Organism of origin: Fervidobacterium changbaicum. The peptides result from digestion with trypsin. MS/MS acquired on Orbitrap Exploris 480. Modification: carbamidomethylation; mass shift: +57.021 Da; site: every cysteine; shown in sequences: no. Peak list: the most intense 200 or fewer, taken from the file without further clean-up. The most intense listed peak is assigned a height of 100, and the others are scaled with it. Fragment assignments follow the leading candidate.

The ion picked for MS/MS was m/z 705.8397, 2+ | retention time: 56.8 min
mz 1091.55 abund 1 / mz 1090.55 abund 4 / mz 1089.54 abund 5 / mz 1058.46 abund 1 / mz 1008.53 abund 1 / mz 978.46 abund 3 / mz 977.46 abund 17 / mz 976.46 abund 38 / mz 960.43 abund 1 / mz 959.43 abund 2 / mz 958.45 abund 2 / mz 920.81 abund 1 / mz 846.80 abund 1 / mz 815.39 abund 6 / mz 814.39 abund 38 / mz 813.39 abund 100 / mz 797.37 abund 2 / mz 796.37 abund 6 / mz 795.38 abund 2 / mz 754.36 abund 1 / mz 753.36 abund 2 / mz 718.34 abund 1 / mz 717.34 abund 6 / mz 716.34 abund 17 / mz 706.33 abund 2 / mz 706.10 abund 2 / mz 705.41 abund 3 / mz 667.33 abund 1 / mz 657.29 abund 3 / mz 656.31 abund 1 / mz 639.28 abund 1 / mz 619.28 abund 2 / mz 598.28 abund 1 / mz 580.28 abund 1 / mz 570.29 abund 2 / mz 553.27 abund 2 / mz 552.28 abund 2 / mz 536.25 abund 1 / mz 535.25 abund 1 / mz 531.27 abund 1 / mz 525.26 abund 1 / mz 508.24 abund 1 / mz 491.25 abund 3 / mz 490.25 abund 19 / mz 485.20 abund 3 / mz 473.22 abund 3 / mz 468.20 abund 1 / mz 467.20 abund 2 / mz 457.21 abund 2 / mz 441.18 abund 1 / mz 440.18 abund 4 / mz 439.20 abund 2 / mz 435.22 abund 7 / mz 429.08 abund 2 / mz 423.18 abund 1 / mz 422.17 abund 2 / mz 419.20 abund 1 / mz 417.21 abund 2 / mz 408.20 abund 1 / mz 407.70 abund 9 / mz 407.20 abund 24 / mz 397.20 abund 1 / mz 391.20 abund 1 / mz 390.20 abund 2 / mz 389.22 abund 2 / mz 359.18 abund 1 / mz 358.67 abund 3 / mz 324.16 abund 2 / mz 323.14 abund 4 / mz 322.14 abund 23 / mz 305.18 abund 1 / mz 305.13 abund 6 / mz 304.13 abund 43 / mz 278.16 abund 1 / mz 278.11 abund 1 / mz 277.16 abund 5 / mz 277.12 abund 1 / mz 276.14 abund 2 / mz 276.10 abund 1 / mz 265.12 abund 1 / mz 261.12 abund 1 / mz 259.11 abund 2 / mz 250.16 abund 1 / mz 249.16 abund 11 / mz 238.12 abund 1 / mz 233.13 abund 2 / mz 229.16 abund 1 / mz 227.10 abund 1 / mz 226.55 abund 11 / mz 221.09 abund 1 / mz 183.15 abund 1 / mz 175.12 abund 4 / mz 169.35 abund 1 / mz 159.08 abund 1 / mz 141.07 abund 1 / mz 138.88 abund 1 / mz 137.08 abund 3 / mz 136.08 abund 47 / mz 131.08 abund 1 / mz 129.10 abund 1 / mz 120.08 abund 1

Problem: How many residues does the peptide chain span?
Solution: 12 amino acid residues.

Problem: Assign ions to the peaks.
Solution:
a2	131.08
imm(Y)	136.08
imm(Y)+i	137.08
b2-18	141.07
b2	159.08
y1	175.12
int(PE)	227.10
int(YP-28)	233.13
int(YI-28)	249.16
int(YI-28)+i	250.16
int(YP)	261.12
int(TY)	265.12
int(YI)	277.16
int(YI)+i	278.16
b3-18	304.13
b3-18+i	305.13
b3	322.14
b3+i	323.14
int(PPE)	324.16
y6^2	358.67
y6^2+i	359.18
y7^2	407.20
y7^2+i	407.70
y7^2+2i	408.20
b4-18	417.21
b4	435.22
y4-17	473.22
y4	490.25
y4+i	491.25
int(PPEPS)	508.24
a5	570.29
b5-18	580.28
b5	598.28
y5	619.28
int(PPEPSM)	639.28
y6	716.34
y6+i	717.34
y6+2i	718.34
y7-18	795.38
y7-17	796.37
y7-17+i	797.37
y7	813.39
y7+i	814.39
y7+2i	815.39
y8-18	958.45
y8-17	959.43
y8-17+i	960.43
y8	976.46
y8+i	977.46
y8+2i	978.46
y9	1089.54
y9+i	1090.55
y9+2i	1091.55

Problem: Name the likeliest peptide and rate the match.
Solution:
* GTYIYPPEPSMR | 0.99